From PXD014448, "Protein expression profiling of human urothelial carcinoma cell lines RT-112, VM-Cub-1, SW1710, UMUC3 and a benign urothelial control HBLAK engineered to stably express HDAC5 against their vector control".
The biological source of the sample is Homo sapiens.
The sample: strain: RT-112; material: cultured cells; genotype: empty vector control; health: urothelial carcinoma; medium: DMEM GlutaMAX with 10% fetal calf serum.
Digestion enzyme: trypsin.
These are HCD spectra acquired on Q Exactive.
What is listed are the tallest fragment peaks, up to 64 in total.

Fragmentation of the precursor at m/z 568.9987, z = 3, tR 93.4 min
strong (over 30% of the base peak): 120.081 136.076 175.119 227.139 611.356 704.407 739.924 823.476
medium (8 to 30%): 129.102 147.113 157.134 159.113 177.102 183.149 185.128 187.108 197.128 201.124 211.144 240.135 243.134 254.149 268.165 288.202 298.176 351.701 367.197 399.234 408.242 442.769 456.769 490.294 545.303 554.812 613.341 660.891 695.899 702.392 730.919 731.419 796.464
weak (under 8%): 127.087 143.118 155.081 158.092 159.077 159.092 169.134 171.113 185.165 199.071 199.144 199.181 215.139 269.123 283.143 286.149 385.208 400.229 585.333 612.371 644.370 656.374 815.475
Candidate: [Acetyl]-ALASVLERPLPVNQR
Assignment confidence: 0.99
Chemical formula: C75H129N23O22; Precursor mass error: +3.5 ppm; Cleavages seen: 10 of 14; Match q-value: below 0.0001; From protein: Proteasome subunit beta type-5 (PSMB5, P28074); Organism: Homo sapiens; Neutral mass: 1703.974 Da; Order not shown by the fragments: P9-L10, P11-Q14
Ions assigned: 157.134 internal LA-CO, 158.092 y1-NH3, 159.077 internal AS, 159.113 internal SV-CO, 169.134 internal PV-CO, 175.119 y1, 183.149 internal PL-CO, 185.128 internal LA, 187.108 internal SV, 197.128 internal PV, 199.144 a2, 211.144 internal PL, 215.139 internal LE-CO, 227.139 b2, 243.134 internal LE, 286.149 y2-NH3, 298.176 b3, 367.197 b4-H2O, 385.208 b4, 399.234 internal LER, 490.294 y8++, 554.812 y9++, 611.356 y10++, 613.341 y5, 660.891 y11++, 695.899 y12-NH3++, 704.407 y12++, 730.919 y13-H2O++, 731.419 y13-H2O++ isotope, 739.924 y13++, 796.464 y14++, 823.476 y7